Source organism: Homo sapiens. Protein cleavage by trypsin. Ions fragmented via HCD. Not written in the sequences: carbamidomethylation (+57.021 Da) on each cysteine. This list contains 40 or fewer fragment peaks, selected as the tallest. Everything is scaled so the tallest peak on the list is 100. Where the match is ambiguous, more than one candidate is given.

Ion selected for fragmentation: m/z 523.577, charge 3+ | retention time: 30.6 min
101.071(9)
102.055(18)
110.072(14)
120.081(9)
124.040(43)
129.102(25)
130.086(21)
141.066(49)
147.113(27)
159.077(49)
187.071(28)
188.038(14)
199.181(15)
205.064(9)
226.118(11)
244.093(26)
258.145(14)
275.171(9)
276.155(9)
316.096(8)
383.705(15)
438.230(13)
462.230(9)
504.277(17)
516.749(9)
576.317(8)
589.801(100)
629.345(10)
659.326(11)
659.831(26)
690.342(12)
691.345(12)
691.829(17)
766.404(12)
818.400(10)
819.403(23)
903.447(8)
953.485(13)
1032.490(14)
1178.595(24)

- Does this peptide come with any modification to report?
  Modified: yes (oxidation on M4).

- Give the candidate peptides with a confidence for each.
  GEGM[+15.9949]PQYRNPFEK
Estimated confidence: 99%
Competing matches: none found

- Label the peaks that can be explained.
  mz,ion
101.071,imm(Q)
102.055,imm(E)
120.081,imm(F)
129.102,y1-H2O
130.086,y1-NH3
147.113,y1
159.077,a2
187.071,b2
205.064,int GM[+15.9949]
226.118,int PQ
244.093,b3
258.145,y2-H2O
276.155,y2
589.801,y9(2+)
659.326,int PQYRN
659.831,y11-CH4SO(2+)
691.829,y11(2+)
953.485,y7
1178.595,y9

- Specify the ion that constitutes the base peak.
  At m/z 589.801: y9(2+), corresponding to the last 9 residues (PQYRNPFEK), charge 2+.

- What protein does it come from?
  DnaJ homolog subfamily A member 2 (DNAJA2, O60884), residues 314 to 326.

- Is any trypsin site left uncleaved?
  Number missed: 1, directly after R8.